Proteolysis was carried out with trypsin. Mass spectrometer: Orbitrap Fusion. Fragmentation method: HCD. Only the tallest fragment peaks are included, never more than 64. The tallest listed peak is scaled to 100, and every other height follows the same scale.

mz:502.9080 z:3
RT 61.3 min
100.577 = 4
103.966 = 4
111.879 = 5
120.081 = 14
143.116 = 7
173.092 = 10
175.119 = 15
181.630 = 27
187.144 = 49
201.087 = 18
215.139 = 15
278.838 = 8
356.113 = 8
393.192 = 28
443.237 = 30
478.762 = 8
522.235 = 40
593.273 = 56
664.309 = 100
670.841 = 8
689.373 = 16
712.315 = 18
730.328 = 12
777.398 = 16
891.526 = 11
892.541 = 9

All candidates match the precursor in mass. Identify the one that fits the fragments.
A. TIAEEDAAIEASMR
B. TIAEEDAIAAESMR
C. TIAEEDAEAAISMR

The peptide is TIAEEDAIAAESMR (B).

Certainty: near certain, 99%
Fragment ions: {"y6": 664.309, "y5": 593.273, "a2": 187.144, "y4": 522.235, "y3": 393.192, "int. AE": 201.087, "b7-18": 712.315, "y7": 777.398, "b2": 215.139, "y1": 175.119, "b7": 730.328, "int. AE-28": 173.092}